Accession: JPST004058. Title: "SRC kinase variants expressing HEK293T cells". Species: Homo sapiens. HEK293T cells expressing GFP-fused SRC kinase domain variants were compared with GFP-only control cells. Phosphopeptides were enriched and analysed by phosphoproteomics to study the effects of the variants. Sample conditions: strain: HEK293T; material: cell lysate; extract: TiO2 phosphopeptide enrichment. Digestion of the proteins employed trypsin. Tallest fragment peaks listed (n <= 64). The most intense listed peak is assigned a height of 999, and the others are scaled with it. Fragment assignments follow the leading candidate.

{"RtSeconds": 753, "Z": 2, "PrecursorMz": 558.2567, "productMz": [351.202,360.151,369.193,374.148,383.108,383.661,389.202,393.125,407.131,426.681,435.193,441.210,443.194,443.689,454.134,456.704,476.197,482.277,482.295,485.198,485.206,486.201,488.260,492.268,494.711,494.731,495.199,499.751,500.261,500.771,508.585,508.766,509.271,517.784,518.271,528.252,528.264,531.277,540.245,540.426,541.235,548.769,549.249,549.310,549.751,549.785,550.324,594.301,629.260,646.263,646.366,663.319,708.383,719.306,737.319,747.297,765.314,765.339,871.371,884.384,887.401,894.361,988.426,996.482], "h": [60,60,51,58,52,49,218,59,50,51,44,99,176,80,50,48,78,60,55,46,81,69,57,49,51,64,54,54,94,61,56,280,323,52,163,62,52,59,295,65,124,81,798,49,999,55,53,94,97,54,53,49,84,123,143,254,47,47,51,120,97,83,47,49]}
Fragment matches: 351.202 -> y(3) +FGK, 488.260 -> y(4) +H, 887.401 -> y(6) +Y[+79.9663]R, 765.314 -> b(5), 485.206 -> b(7)²⁺ +FG, 454.134 -> b(3)-H2O, 747.297 -> b(5)-H2O, 374.148 -> b(5)-H2O²⁺, 894.361 -> b(6)-H2O, 476.197 -> b(7)-H2O²⁺, 737.319 -> a(5), 509.271 -> precursor-H3PO4²⁺, 549.249 -> precursor-H2O²⁺, 549.751 -> precursor-NH3²⁺
Leading candidate: EVY[+79.9663]RHFGK, 98%
Elemental formula: C48H71N14O15P | Calculated monoisotopic mass: 1114.4961 Da | Precursor error: +2.5 ppm | Explained intensity: 44% | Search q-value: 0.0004 | Order not shown by the fragments: E1-V2, Y3-R4, F6-G7